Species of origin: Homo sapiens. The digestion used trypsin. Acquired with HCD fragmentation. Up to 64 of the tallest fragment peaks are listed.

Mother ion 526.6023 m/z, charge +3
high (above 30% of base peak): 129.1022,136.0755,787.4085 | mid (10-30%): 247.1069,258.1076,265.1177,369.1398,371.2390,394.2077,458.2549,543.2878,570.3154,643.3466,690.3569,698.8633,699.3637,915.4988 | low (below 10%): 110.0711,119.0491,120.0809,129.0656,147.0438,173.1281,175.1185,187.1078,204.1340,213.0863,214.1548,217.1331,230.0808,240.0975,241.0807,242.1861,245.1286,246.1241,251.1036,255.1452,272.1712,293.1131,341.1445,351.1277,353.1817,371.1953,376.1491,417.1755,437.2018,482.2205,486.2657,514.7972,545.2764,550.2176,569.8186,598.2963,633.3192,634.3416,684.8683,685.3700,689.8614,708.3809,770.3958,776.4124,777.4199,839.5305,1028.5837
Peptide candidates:
1. (+42.01)-YTDQLKPFGDVPR (0.99)
PTMs: acetylation on the N-terminus
Matched intensity: 57%
Protein match: Glypican-6 (GPC6, Q9Y625)
Position in protein: 193-205
Taxon: Homo sapiens
Neutral mass: 1576.785 Da
Identified fragments:
* 120.0809 = F immonium
* 136.0755 = Y immonium
* 175.1185 = y1+
* 217.1331 = internal PF-CO
* 242.1861 = internal LK
* 245.1286 = internal PF
* 255.1452 = y2-NH3+
* 272.1712 = y2+
* 371.2390 = y3+
* 394.2077 = y7++
* 417.1755 = internal PFGD
* 458.2549 = y8++
* 486.2657 = y4+
* 514.7972 = y9++
* 543.2878 = y5+
* 550.2176 = b4+
* 569.8186 = y10-H2O++
* 570.3154 = y10-NH3++
* 690.3569 = y6+
* 787.4085 = y7+
* 915.4988 = y8+
* 1028.5837 = y9+